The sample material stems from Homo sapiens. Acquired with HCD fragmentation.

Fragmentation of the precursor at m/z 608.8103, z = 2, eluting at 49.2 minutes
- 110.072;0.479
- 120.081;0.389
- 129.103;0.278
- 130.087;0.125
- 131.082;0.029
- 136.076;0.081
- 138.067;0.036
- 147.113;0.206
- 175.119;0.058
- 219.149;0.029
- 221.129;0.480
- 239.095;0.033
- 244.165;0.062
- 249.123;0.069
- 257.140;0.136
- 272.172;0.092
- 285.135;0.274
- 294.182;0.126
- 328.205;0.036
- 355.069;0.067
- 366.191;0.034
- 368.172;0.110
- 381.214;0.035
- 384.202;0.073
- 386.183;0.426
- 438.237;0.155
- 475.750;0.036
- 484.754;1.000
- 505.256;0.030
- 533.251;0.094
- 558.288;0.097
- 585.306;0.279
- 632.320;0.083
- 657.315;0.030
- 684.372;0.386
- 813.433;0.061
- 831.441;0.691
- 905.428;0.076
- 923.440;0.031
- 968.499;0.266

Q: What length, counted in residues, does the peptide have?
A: Residue count: 10.

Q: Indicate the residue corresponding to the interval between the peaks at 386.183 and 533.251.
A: The match is phenylalanine (F): gap 147.068, residue mass 147.068.

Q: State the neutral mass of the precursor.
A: Multiplying (m/z − 1.00728) by 2 gives a neutral mass of 1215.606 Da.

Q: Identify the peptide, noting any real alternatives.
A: TFHFVFGSFK
Posterior probability: 0.99

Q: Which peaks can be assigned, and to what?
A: 484.754 [y8++], 831.441 [y7], 221.129 [a2], 110.072 [imm. H], 386.183 [b3], 120.081 [imm. F], 684.372 [y6], 585.306 [y5], 129.103 [y1-H2O], 285.135 [internal FH], 968.499 [y8], 147.113 [y1], 438.237 [y4], 257.140 [internal FH-CO], 294.182 [y2], 130.087 [y1-NH3], 368.172 [b3-H2O], 558.288 [y9++], 533.251 [b4], 632.320 [b5], 905.428 [b8-H2O], 384.202 [internal HFV], 249.123 [b2], 813.433 [y7-H2O], 475.750 [y8-H2O++], 381.214 [y3], 923.440 [b8], 505.256 [a4]